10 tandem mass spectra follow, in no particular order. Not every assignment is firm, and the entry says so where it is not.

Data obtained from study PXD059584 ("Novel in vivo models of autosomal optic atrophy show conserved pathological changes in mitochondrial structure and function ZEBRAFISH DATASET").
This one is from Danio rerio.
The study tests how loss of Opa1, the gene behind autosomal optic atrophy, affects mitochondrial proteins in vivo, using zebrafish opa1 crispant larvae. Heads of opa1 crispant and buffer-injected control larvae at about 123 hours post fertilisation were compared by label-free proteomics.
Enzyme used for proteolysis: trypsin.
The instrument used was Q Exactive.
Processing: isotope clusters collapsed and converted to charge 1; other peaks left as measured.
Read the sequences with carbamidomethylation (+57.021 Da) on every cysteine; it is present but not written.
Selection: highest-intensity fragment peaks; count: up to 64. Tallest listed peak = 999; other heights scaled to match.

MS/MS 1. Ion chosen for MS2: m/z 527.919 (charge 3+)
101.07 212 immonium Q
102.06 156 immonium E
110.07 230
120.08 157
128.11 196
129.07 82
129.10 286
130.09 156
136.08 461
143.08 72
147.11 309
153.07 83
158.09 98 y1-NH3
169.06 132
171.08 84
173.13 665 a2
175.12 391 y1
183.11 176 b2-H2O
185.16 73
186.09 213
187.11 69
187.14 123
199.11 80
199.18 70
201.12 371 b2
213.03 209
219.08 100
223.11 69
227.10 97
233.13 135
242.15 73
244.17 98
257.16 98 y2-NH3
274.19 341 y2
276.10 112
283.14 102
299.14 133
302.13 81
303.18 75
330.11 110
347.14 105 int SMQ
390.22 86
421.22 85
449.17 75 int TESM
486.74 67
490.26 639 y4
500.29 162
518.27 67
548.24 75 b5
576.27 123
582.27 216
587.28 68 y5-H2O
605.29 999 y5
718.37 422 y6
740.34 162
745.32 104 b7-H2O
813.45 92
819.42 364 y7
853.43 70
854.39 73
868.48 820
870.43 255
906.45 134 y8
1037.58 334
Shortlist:
- VTESMQSTLDSEVR - 65%
- VTEAM(ox)QSTLDSEVR - 25%
More than one sequence is compatible with the scan.

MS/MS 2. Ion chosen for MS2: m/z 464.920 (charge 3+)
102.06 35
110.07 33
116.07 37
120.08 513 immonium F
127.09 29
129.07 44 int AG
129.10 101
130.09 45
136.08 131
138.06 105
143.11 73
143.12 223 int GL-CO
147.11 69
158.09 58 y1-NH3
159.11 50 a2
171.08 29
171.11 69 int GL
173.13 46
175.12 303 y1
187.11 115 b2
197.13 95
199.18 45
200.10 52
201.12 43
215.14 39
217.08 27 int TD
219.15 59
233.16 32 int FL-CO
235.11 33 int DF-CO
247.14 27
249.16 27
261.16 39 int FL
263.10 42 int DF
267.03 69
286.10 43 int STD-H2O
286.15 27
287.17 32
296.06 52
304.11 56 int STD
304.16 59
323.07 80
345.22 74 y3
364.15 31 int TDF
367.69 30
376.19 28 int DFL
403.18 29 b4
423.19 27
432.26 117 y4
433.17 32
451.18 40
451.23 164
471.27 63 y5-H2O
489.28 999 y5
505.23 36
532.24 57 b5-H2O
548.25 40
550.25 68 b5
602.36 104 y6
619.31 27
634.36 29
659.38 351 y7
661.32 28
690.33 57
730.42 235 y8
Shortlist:
- VSTDFLAGLGSGLR - 99%
PTMs: none; Elemental formula: C61H101N17O20; Monoisotopic mass: 1391.7409 Da; Bond coverage: 10 of 13; Source protein: Chondroadherin-like protein (chadlb, F1Q881); Residues: 616-629; Taxon: Danio rerio; Residues whose order the peaks leave open: V1-S2, T3-D4, G12-L13

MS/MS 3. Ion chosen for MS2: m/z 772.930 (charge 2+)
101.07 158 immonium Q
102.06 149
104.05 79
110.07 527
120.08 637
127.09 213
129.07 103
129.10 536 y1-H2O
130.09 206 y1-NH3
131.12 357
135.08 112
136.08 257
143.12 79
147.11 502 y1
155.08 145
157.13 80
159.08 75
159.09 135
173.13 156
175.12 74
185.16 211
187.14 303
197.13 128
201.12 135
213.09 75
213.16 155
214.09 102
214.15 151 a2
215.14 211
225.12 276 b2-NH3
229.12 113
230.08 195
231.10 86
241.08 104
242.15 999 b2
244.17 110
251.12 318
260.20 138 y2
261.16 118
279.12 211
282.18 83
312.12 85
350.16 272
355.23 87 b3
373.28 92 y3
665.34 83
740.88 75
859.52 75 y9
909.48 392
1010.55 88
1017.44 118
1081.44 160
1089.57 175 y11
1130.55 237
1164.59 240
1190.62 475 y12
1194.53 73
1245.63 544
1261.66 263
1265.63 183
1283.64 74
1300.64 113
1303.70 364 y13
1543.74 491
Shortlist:
- LQITDDTGTGGILLK - 99%
PTMs: none; Elemental formula: C67H117N17O24; Monoisotopic mass: 1543.8457 Da; Bond coverage: 7 of 14; Source protein: Desmocollin 2-like protein (dsc2l, F1QSQ0); Residues: 745-759; Taxon: Danio rerio; Residues whose order the peaks leave open: L1-Q2, T7-I12

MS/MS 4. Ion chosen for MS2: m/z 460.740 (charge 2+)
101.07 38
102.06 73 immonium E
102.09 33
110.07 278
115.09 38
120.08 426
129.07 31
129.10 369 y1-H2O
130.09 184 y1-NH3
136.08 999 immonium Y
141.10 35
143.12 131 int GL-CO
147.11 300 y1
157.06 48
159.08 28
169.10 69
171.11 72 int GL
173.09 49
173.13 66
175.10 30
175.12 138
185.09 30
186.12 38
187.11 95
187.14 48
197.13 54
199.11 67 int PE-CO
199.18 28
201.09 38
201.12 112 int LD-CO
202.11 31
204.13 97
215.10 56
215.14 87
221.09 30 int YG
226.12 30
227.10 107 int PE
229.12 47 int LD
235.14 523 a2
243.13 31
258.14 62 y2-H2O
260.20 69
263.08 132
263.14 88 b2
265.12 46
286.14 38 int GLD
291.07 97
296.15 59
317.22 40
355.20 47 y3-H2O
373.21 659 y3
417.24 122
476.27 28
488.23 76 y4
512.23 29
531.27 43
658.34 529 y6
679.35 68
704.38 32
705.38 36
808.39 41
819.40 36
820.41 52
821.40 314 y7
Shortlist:
- VYGLDPEK - 99%
PTMs: none; Elemental formula: C42H65N9O14; Monoisotopic mass: 919.4651 Da; Bond coverage: 5 of 7; Source protein: Serine hydroxymethyltransferase (shmt1, Q7SXN1); Residues: 100-107; Taxon: Danio rerio; Residues whose order the peaks leave open: G3-L4, P6-E7

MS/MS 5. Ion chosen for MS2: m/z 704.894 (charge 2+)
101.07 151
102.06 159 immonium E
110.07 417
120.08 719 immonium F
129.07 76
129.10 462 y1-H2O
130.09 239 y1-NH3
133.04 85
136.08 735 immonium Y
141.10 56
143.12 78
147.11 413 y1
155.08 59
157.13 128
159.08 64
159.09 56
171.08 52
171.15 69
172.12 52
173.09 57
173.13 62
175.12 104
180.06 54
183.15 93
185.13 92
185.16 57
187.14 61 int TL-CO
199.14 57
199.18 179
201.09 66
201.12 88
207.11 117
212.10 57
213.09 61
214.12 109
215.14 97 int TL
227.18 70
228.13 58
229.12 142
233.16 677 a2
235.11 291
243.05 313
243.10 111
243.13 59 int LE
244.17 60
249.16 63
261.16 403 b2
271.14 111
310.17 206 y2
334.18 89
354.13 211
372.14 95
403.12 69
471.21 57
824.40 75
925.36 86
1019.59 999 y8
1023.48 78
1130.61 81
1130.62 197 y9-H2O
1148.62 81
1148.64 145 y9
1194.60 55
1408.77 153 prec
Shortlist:
- FLEPTLRLEYK - 90%
PTMs: none; Elemental formula: C67H105N15O18; Monoisotopic mass: 1407.7762 Da; Bond coverage: 4 of 10; Source protein: Aspartate--tRNA ligase, cytoplasmic (dars1, A0AUR8); Residues: 369-379; Taxon: Danio rerio; Residues whose order the peaks leave open: F1-L2, P4-E9

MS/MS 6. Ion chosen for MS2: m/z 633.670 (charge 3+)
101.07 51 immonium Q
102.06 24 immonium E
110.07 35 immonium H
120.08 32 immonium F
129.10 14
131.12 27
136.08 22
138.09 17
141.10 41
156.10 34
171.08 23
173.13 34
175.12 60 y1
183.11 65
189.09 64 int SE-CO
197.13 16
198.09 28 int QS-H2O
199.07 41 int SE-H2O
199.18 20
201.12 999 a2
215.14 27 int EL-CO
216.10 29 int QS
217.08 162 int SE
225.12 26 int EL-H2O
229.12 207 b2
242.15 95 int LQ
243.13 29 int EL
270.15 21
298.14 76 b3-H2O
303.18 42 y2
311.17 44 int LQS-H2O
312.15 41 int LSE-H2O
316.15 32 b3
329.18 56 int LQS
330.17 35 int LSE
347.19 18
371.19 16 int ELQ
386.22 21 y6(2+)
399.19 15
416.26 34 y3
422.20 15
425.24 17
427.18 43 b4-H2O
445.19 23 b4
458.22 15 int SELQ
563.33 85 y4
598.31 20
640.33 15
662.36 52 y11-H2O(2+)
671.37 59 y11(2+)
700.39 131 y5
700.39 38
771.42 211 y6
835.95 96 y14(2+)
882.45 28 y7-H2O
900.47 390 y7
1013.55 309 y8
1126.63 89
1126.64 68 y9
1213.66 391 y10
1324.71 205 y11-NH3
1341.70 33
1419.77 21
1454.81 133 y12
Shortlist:
- DLSELQSLIEAHFIQR - 99%
PTMs: none; Elemental formula: C84H135N23O27; Monoisotopic mass: 1897.9898 Da; Bond coverage: 14 of 15; Source protein: Novel slow skeletal troponin T family protein (tnnt2e, Q5RIF5); Residues: 97-112; Taxon: Danio rerio; Residues whose order the peaks leave open: D1-L2

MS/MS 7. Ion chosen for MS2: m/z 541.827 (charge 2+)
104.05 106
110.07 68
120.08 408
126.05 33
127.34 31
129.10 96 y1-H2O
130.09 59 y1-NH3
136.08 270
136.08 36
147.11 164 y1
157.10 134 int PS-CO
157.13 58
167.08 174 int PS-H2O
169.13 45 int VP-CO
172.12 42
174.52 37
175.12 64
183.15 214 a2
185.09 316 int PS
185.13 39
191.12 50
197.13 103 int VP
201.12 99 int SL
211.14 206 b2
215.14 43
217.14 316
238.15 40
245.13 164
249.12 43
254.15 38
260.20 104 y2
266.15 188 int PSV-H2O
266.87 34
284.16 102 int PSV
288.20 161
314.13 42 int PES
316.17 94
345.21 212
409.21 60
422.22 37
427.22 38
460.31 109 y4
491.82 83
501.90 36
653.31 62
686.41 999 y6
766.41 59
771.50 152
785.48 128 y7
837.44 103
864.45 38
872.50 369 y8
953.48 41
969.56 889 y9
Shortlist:
- IPSVPESLLK - 99%
PTMs: none; Elemental formula: C50H87N11O15; Monoisotopic mass: 1081.6383 Da; Bond coverage: 7 of 9; Source protein: Large ribosomal subunit protein uL30 (rpl7, Q6Q417); Residues: 9-18; Taxon: Danio rerio; Residues whose order the peaks leave open: P5-E6, S7-L8

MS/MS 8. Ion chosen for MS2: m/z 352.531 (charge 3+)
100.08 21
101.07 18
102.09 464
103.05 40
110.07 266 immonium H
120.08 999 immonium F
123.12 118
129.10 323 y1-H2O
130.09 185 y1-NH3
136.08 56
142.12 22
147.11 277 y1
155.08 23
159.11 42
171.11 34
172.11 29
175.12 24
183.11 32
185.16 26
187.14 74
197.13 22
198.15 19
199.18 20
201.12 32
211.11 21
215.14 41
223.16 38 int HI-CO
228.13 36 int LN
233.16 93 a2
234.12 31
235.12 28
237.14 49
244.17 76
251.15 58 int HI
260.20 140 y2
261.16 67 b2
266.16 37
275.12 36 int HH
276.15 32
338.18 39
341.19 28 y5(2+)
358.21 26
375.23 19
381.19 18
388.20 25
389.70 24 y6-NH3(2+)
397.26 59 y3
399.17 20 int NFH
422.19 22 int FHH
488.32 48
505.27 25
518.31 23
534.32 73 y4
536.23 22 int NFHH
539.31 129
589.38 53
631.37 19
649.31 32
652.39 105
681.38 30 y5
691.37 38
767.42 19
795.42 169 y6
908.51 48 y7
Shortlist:
- FLNFHHIK - 99%
PTMs: none; Elemental formula: C52H74N14O10; Monoisotopic mass: 1054.5712 Da; Bond coverage: 7 of 7; Residues whose order the peaks leave open: none

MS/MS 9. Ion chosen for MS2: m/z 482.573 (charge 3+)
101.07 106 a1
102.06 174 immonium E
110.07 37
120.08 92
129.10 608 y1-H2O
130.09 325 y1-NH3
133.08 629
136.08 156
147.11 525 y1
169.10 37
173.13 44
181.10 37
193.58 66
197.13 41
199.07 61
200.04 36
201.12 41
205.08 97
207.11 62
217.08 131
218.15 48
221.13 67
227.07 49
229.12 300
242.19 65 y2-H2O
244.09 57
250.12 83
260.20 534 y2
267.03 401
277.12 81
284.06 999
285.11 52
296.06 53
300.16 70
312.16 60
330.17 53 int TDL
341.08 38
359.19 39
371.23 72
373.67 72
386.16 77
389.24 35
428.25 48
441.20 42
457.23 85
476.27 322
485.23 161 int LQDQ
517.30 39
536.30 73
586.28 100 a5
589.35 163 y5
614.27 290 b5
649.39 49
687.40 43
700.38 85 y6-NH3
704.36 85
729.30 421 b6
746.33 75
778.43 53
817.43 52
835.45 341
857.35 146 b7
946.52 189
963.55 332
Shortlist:
- QEDLQDQTDLIK - 90%
PTMs: none; Elemental formula: C60H100N16O25; Monoisotopic mass: 1444.7046 Da; Bond coverage: 5 of 11; Source protein: Uncharacterized protein isoform X2 (LOC137491034, A0AC58JE04); Residues: 21-32; Taxon: Danio rerio; Residues whose order the peaks leave open: Q1-Q5, T8-L10

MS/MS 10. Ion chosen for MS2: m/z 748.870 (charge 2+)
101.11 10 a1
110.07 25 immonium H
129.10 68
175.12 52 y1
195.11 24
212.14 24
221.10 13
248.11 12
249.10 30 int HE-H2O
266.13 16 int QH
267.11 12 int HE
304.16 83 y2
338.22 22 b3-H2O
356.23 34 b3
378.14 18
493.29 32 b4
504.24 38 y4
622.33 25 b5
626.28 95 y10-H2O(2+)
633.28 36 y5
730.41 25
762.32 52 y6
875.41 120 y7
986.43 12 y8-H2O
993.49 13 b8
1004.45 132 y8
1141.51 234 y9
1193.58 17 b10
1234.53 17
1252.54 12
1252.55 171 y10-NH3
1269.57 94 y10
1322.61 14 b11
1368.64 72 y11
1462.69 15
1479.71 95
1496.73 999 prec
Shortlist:
- KVQHELEEAEER - 99%
PTMs: none; Elemental formula: C62H101N19O24; Monoisotopic mass: 1495.7267 Da; Bond coverage: 10 of 11; Residues whose order the peaks leave open: A9-E10